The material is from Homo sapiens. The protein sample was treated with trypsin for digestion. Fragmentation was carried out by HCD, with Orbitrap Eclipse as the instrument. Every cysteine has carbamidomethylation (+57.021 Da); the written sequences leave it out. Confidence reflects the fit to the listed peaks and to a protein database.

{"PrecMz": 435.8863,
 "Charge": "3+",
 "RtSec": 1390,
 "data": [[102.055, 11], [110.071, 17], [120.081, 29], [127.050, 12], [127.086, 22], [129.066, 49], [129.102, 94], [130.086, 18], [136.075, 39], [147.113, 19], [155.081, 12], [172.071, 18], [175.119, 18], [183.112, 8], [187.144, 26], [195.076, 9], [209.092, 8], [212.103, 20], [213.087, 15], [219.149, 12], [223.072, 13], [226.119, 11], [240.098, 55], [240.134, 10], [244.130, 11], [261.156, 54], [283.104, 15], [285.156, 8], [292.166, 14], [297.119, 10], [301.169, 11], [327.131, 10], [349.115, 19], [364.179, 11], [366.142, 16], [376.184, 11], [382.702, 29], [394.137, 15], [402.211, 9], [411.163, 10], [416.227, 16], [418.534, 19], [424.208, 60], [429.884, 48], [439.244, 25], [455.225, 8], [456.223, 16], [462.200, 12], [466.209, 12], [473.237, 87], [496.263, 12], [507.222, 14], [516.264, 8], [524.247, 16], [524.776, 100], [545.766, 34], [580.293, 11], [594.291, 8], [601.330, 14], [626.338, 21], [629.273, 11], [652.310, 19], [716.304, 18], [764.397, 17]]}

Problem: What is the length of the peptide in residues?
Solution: It contains 11 residues.

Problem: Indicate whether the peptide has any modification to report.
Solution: Yes, the peptide carries deamidation on N9.

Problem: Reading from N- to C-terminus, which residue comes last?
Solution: That is lysine (K).

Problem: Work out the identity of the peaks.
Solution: 147.113 is y1 +K; 261.156 is y2 +N; 376.184 is y3 +N(deam); 473.237 is y4 +P; 601.330 is y5 +K; 301.169 is y5++; 764.397 is y6 +Y; 382.702 is y6++; 439.244 is y7++ +I; 496.263 is y8++ +N; 524.776 is y9++ +G; 129.102 is y1-H2O; 130.086 is y1-NH3; 244.130 is y2-NH3; 455.225 is y4-H2O; 516.264 is y9-NH3++; 580.293 is y10-NH3++; 240.098 is b2-H2O; 297.119 is b3-H2O; 411.163 is b4-H2O; 524.247 is b5-H2O; 102.055 is a1; 429.884 is p-H2O+++; 172.071 is internal-GN; 213.087 is internal-PN(deam); 285.156 is internal-GNI; 292.166 is internal-YK; 327.131 is internal-PN(deam)N; 136.075 is Y immonium

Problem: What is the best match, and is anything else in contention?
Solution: {"EQGNIYKPN(deam)NK": "98%"}